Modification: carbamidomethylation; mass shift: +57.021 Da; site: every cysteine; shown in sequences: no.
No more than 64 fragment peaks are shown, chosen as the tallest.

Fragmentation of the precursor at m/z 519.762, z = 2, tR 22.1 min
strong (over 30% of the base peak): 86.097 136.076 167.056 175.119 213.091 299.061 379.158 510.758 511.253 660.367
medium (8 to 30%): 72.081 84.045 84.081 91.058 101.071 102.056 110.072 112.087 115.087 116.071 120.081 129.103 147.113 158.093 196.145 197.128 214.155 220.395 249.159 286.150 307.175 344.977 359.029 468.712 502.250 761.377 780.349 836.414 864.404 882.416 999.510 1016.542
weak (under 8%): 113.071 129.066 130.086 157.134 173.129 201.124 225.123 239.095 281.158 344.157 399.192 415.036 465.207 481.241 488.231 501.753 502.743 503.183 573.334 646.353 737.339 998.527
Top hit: QLDSIVGER with a sodium ion in place of a proton (+21.982 Da); the site is not settled [highly likely, 90%]
Measured neutral mass: 1037.509 Da
Peak identities:
175.12,y1+ +R
573.33,y5+
660.37,y6+ +S
399.19,y7++ +D[+21.9819]
379.16,b3+ +QLD[+21.9819]
864.40,b8+
158.09,y1-NH3+
286.15,y2-H2O+
344.16,y3-NH3+
780.35,y7-NH3+
225.12,b2-NH3+
101.07,a1+
214.16,a2+
836.41,a8+
510.76,parent-H2O++
511.25,parent-NH3++
173.13,internal-SI-CO
201.12,internal-SI
72.08,V immonium
84.05,E-H2O immonium
86.10,L/I immonium
102.06,E immonium
112.09,R-NH3 immonium

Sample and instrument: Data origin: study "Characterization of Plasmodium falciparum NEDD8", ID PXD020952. This one is from Plasmodium falciparum D10. The sample: strain: D10; material: asexual erythrocytic stage parasites (saponin-isolated); treatment: anti-HA immunoprecipitation; medium: RPMI1640-albumax in human erythrocytes; time: asynchronous culture; extract: anti-HA immunoprecipitate, in-gel trypsin digest. The proteins had been digested by trypsin. Fragmentation was carried out by HCD, with Q Exactive HF as the instrument.